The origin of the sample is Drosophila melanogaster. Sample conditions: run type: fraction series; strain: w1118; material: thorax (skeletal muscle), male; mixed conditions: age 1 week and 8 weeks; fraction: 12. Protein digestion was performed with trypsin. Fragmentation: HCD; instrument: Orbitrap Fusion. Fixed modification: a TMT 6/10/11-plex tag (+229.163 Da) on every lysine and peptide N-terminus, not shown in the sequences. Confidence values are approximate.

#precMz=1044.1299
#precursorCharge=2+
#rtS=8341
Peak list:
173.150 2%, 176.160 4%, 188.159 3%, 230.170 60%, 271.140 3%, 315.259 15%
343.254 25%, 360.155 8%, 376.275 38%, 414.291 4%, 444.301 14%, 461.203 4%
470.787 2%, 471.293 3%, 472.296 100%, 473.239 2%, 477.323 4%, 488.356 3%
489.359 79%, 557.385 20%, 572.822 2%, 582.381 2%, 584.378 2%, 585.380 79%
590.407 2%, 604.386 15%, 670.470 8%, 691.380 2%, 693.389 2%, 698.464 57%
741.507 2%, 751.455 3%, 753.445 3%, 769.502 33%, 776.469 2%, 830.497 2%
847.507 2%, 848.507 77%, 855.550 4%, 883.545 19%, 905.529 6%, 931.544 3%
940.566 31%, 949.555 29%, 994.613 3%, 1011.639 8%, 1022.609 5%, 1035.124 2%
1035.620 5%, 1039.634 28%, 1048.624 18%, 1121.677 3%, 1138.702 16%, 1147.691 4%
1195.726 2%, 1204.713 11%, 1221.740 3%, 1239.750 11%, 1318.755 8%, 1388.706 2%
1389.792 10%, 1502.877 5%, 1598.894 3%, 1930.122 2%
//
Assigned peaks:
230.170,intact tag
271.140,internal NGV
315.259,a1
343.254,b1
360.155,internal PFD
376.275,y1
444.301,a2
461.203,internal TPFD
472.296,b2
473.239,internal PFDL
489.359,y2
557.385,a3
585.380,b3
604.386,y3
670.470,a4
698.464,b4
741.507,a5
751.455,y4
769.502,b5
830.497,y5-H2O
848.507,y5
855.550,a6
883.545,b6
931.544,y6-H2O
940.566,b7
949.555,y6
1011.639,a8
1022.609,b8-NH3
1035.124,precursor-H2O 2+
1035.620,precursor-NH3 2+
1039.634,b8
1048.624,y7
1121.677,b9-NH3
1138.702,b9
1147.691,y8
1204.713,y9
1221.740,b10-H2O
1239.750,b10
1318.755,y10
1389.792,y11
1502.877,y12
1598.894,b13
Match: LEIIANGVVTPFDLK
ID confidence: very high, 99%
Alternative assignments: none in contention
Error: +0.4 ppm
Source protein: Odorant binding protein c (Obp51a, Q7KE33)
Protein's organism: Drosophila melanogaster